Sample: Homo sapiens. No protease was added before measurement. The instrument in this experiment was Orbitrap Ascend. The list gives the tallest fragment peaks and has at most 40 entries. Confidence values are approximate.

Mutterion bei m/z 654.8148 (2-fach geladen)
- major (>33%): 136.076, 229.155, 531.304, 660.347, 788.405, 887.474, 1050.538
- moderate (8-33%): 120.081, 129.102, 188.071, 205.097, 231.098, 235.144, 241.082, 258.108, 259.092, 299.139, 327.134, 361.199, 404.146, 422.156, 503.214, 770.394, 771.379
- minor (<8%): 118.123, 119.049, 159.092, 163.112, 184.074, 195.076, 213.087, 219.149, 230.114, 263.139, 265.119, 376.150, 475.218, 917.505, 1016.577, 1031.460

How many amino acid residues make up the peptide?
Length: 10 residues.

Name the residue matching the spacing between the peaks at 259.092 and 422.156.
A residue mass of 163.063, that of tyrosine (Y), matches the observed gap of 163.064.

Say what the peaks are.
  136.076 imm. Y
  159.092 imm. W
  205.097 y(1)
  230.114 internal QE-CO
  231.098 a(2)
  235.144 internal YV-CO
  241.082 b(2)-H2O
  258.108 internal QE
  259.092 b(2)
  263.139 internal YV
  361.199 y(2)
  404.146 b(3)-H2O
  422.156 b(3)
  503.214 b(4)-H2O
  531.304 y(4)
  660.347 y(5)
  770.394 y(6)-H2O
  771.379 y(6)-NH3
  788.405 y(6)
  887.474 y(7)
  1050.538 y(8)

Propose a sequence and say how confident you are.
EEYVQEGIRW
Estimated probability: 0.99

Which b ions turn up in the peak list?
b2 and b3.

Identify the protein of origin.
Unconventional myosin-If (MYO1F, O00160), residues 424 to 433 (not unique: other genes encoding it, 1).

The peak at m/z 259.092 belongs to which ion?
That's b(2) at m/z 259.092, in other words the first 2 residues (EE), charge 1+.